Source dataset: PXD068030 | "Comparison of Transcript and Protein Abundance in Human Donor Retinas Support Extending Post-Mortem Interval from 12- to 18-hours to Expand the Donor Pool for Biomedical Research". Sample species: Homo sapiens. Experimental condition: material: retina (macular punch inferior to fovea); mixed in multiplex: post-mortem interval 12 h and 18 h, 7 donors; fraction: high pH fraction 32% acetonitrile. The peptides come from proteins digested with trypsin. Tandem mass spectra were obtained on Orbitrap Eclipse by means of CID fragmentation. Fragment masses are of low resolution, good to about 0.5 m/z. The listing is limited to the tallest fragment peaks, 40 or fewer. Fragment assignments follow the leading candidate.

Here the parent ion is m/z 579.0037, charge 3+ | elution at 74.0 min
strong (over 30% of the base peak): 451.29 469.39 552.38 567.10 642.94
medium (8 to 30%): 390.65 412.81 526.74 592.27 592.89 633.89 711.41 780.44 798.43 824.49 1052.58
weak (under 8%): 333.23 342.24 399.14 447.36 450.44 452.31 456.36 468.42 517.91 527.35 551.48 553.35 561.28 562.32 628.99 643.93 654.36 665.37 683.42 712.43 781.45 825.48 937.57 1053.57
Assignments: y1 451.29 | y2 552.38 | y3 683.42 | y3++ 342.24 | y4 798.43 | y5++ 456.36 | b1 468.42 | b3 654.36 | b4 711.41 | b5 824.49 | b5++ 412.81 | b6 937.57 | b6++ 469.39 | b7 1052.58 | b7++ 526.74 | b8++ 592.27 | b9++ 642.94 | y3-H2O 665.37 | y4-H2O 780.44 | y5-H2O++ 447.36 | b7-H2O++ 517.91 | b9-H2O++ 633.89 | a2 527.35 | y1 isotope 452.31 | y2 isotope 553.35 | b4 isotope 712.43 | b5 isotope 825.48 | b7 isotope 1053.57
Possible peptides: {"(+304.21)-YSVGLLDMTK(+304.21)": "firm, 99%"}
PTMs: a TMTpro tag on the N-terminus and a TMTpro tag on K10
Molecular formula: C66[13C]14H133N13[15N]4O22S
Cleavages seen: 8 of 9
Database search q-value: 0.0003
Neutral mass: 1733.989 Da
Stretches of unproven order: S2-V3